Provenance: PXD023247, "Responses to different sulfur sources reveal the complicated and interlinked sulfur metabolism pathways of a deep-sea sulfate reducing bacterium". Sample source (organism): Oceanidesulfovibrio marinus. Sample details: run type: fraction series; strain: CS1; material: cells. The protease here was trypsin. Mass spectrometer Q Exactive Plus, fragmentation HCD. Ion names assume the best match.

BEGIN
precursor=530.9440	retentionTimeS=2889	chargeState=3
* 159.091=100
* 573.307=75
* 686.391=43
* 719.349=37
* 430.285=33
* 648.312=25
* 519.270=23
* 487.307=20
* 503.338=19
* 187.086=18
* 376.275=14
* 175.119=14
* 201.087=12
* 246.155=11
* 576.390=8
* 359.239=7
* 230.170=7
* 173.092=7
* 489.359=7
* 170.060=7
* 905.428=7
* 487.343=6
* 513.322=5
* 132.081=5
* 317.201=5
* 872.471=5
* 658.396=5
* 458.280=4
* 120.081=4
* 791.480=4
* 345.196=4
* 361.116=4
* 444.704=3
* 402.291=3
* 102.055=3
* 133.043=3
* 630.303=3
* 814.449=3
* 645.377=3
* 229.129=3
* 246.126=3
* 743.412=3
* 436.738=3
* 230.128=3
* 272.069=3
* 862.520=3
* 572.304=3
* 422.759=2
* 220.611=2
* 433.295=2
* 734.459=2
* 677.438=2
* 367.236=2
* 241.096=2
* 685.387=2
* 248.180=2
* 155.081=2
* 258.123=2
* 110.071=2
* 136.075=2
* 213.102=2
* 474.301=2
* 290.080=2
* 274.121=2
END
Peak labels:
- imm. E, 102.055
- imm. C(cam), 133.043
- imm. W, 159.091
- int(AE-CO), 173.092
- y1, 175.119
- int(AE), 201.087
- y2-NH3, 229.129
- int(WA-CO), 230.128
- tag ion, 230.170
- int(C(cam)I-CO), 246.126
- y2, 246.155
- int(WA), 258.123
- int(EC(cam)-H2O), 272.069
- int(C(cam)I), 274.121
- int(EC(cam)), 290.080
- a1, 317.201
- b1, 345.196
- y3, 359.239
- int(AEC(cam)), 361.116
- a2, 430.285
- y7-NH3^2, 444.704
- b2, 458.280
- y4, 519.270
- b3, 573.307
- y5-H2O, 630.303
- y5, 648.312
- a4, 658.396
- b4, 686.391
- y6, 719.349
- b5, 872.471
- y7, 905.428
Sequences that fit:
  (tmt)-DLDIWAEC(cam)IAR: near certain, 99%
Modifications: a TMT 6/10/11-plex tag on the N-terminus and carbamidomethylation on C8
Calculated monoisotopic mass: 1589.8075 Da
Mass error: +1.7 ppm
Intensity explained: 73%
Bond coverage: 10 of 10
Measured neutral mass: 1589.810 Da
Residues whose order the peaks leave open: none